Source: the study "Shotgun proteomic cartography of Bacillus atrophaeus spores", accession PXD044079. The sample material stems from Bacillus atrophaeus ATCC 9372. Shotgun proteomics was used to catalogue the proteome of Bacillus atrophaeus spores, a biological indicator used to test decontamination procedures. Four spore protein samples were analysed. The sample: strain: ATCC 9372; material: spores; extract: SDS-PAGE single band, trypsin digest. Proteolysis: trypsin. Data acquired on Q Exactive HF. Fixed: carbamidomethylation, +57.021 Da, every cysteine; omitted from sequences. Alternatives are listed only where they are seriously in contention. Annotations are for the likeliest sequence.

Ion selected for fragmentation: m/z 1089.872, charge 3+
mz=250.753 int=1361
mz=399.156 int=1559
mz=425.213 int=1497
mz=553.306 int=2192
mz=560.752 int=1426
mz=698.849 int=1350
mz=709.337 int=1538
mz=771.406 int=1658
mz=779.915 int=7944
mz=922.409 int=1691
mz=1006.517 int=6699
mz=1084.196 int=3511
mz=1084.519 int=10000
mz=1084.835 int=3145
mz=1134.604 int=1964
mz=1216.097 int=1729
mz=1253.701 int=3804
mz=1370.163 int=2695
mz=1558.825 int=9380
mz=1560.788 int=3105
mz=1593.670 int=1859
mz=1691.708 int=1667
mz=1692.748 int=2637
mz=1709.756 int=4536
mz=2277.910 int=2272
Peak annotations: y6 at 709.337, y9 at 1006.517, y10 at 1134.604, y15 at 1558.825, y15(2+) at 779.915, y25(2+) at 1370.163, b15 at 1709.756, y15-NH3(2+) at 771.406, b4-NH3 at 399.156, b8-H2O at 922.409, b14-NH3 at 1593.670, b15-NH3 at 1692.748, parent-NH3(3+) at 1084.196, internal PGNGV at 425.213, internal PGNGVK at 553.306
Top candidate: QADTIYFTSHMDTVVPGNGVKPTVENGYVK, probability 60%
Neutral mass: 3266.594 Da